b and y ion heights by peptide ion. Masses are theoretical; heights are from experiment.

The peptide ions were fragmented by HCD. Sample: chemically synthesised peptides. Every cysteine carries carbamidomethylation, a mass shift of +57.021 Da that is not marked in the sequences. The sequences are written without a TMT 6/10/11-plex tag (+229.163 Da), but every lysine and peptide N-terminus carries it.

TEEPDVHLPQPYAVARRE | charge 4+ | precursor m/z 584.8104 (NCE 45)
304.162   500 <y2>
331.218   1000 <b1>
432.738   200 <y7 2+>
460.260   2700 <b2>
481.264   2200 <y8 2+>
519.259   500 <b7 2+>
545.294   500 <y9 2+>
575.801   100 <b8 2+>
589.303   4299 <b3>
593.820   3000 <y10 2+>
630.368   200 <y5>
650.362   700 <y11 2+>
686.356   300 <b4>
701.405   200 <y6>
718.891   100 <y12 2+>
730.394   200 <b17 3+>
801.383   10000 <b5>
864.469   200 <y7>
900.451   2100 <b6>
961.521   1200 <y8>
1186.633   200 <y10>

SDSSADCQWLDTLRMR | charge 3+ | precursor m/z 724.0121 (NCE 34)
175.119   3501 <y1>
231.634   100 <y3 2+>
288.176   300 <y4 2+>
306.159   800 <y2>
317.202   600 <b1>
338.700   10000 <y5 2+>
396.213   500 <y6 2+>
432.229   2300 <b2>
452.755   500 <y7 2+>
462.261   200 <y3>
519.261   500 <b3>
545.795   700 <y8 2+>
606.293   1400 <b4>
609.824   300 <y9 2+>
676.392   1200 <y5>
677.330   1801 <b5>
689.840   7500 <y10 2+>
747.353   300 <y11 2+>
791.419   900 <y6>
792.357   6099 <b6>
869.904   1700 <y14 2+>
904.503   500 <y7>
927.417   400 <y15 2+>
932.938   1000 <b14 2+>
952.388   700 <b7>
1080.447   1700 <b8>
1090.583   500 <y8>
1494.637   300 <b11>

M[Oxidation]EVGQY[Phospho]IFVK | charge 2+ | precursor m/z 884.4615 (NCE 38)
376.276   10000 <y1>
377.206   1100 <b1>
475.344   3899 <y2>
506.248   2000 <b2>
605.317   1200 <b3>
622.413   4399 <y3>
662.338   500 <b4>
735.497   1700 <y4>
790.397   700 <b5>
978.526   800 <y5>
1033.426   400 <b6>
1146.510   300 <b7>
1163.606   2100 <y7>
1262.675   900 <y8>
1391.717   300 <y9>

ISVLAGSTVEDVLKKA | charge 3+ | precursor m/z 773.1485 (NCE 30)
343.254   3201 <b1>
402.789   600 <y3 2+>
430.286   1200 <b2>
447.313   1400 <y2>
459.331   1100 <y4 2+>
508.865   10000 <y5 2+>
529.355   1899 <b3>
566.379   2000 <y6 2+>
630.900   700 <y7 2+>
642.439   2000 <b4>
680.434   500 <y8 2+>
713.476   1899 <b5>
730.958   500 <y9 2+>
770.497   600 <b6>
802.985   2700 <y11 2+>
804.571   1300 <y3>
838.503   2600 <y12 2+>
857.529   400 <b7>
895.045   2300 <y13 2+>
917.655   1000 <y4>
936.066   1100 <b14 2+>
944.580   1000 <y14 2+>
958.577   500 <b8>
988.096   3301 <y15 2+>
1016.723   200 <y5>
1131.750   300 <y6>
1186.688   300 <b10>
1260.793   500 <y7>
1301.715   1300 <b11>

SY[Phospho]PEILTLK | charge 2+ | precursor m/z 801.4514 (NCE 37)
317.202   4500 <b1>
376.276   10000 <y1>
489.360   4500 <y2>
560.232   4900 <b2>
590.407   4800 <y3>
703.492   3999 <y4>
786.327   3401 <b4>
816.576   1300 <y5>
899.411   2900 <b5>
945.618   600 <y6>
1012.495   3101 <b6>
1042.671   5498 <y7>